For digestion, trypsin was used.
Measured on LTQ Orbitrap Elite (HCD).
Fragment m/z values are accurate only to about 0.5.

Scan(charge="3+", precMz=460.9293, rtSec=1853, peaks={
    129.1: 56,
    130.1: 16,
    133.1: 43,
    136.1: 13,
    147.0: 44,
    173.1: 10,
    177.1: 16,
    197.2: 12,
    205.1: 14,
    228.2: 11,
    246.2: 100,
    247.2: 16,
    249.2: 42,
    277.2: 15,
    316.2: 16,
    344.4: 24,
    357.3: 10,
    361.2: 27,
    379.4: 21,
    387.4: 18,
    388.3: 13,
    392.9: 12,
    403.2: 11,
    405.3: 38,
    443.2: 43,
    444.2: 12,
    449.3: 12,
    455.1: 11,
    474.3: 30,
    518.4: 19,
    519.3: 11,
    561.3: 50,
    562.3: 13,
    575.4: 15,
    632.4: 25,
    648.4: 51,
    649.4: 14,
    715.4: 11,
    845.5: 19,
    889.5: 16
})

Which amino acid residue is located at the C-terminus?
K = lysine.

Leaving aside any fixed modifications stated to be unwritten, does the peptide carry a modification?
No.

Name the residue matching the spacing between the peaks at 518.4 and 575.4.
The gap equals 57.0 and corresponds to glycine (G), which has a residue mass of 57.0.

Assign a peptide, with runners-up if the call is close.
* KYLLGGTSSIDVK (confidence 99%)

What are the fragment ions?
129.1 (y1-H2O), 136.1 (imm(Y)), 147.0 (y1), 228.2 (y2-H2O), 246.2 (y2), 361.2 (y3), 405.3 (b3), 455.1 (precursor-H2O+++), 474.3 (y4), 518.4 (b4), 561.3 (y5), 562.3 (y5 isotope), 575.4 (b5), 632.4 (b6), 648.4 (y6), 649.4 (y6 isotope), 715.4 (b7-H2O), 845.5 (y9-H2O), 889.5 (b9-H2O)

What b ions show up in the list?
b3, b4, b5 and b6.